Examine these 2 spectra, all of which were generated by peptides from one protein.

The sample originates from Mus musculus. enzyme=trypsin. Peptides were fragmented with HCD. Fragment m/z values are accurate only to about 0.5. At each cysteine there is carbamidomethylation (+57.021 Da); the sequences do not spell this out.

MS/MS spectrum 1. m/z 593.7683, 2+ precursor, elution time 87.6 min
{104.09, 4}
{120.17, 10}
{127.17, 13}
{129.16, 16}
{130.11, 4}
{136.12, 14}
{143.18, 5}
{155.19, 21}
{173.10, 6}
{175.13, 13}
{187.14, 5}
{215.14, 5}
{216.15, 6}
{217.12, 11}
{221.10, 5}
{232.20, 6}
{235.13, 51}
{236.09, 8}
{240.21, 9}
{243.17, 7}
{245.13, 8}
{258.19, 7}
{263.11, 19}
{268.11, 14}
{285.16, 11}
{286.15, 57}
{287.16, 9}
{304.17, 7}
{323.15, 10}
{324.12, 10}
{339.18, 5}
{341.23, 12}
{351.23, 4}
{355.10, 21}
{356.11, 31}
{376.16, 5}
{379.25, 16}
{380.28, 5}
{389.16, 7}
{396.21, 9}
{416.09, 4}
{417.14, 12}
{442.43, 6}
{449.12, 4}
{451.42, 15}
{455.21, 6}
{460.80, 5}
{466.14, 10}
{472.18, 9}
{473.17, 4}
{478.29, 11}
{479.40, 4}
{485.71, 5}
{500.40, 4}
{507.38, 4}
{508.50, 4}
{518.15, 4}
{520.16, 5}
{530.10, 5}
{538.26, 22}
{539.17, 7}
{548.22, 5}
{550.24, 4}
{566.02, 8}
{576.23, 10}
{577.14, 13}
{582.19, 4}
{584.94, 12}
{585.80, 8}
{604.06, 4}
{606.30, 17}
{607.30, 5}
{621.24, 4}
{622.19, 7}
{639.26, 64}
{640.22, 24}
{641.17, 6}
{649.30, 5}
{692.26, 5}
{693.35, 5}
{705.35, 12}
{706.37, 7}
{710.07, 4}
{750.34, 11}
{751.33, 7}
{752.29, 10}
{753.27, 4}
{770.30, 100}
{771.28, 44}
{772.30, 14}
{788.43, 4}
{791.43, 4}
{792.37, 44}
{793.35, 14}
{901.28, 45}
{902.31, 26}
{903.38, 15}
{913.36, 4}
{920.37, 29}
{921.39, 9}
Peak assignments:
175.13	y1+ +R
304.17	y2+ +E
538.26	y4+ +SF
639.26	y5+ +T
770.30	y6+ +M
901.28	y7+ +M
451.42	y7++
173.10	b2+ +GD
286.15	b3+ +L
417.14	b4+ +M
548.22	b5+ +M
649.30	b6+ +T
752.29	y6-H2O+
268.11	b3-H2O+
530.10	b5-H2O+
258.19	a3+
389.16	a4+
584.94	parent-H2O++
104.09	M immonium
120.17	F immonium
539.17	y4+ iso1
640.22	y5+ iso1
771.28	y6+ iso1
902.31	y7+ iso1
Potential peptides: {"GDLMMTSFER": "confident"}

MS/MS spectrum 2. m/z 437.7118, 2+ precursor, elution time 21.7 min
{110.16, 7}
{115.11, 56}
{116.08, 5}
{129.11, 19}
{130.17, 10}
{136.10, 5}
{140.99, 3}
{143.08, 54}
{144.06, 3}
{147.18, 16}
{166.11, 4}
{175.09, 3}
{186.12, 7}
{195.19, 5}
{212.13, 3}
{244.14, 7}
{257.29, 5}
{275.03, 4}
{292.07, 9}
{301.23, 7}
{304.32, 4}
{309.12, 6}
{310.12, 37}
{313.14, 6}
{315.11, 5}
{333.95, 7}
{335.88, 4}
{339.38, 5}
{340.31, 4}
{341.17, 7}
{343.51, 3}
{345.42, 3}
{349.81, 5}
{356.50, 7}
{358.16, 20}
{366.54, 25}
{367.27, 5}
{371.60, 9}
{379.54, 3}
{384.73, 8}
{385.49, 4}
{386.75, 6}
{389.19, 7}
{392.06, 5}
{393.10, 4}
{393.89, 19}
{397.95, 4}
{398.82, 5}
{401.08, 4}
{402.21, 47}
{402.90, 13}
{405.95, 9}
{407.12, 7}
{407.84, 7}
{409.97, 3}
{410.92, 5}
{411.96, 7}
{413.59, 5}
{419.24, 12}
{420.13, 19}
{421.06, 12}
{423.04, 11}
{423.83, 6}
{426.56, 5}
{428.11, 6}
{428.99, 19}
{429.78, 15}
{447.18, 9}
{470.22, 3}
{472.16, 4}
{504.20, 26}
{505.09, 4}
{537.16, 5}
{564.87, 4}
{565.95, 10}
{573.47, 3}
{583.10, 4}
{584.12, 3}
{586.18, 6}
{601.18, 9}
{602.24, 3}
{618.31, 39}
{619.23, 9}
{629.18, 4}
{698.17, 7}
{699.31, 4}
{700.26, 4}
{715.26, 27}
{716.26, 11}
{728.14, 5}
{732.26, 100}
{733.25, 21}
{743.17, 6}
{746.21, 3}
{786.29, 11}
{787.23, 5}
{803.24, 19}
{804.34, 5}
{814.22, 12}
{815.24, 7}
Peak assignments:
147.18	y1+ +K
310.12	y2+ +Y
447.18	y3+ +H
504.20	y4+ +G
618.31	y5+ +N
732.26	y6+ +N
366.54	y6++
803.24	y7+ +A
402.21	y7++
143.08	b2+ +AA
428.11	b5+ +NNG
129.11	y1-H2O+
292.07	y2-H2O+
601.18	y5-NH3+
715.26	y6-NH3+
786.29	y7-NH3+
115.11	a2+
136.10	Y immonium
505.09	y4+ iso1
602.24	y5-NH3+ iso1
619.23	y5+ iso1
716.26	y6-NH3+ iso1
733.25	y6+ iso1
787.23	y7-NH3+ iso1
804.34	y7+ iso1
Potential peptides: {"AANNGHYK": "confident"}

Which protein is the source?
Ankyrin repeat domain-containing protein 11 (Ankrd11, E9Q4F7).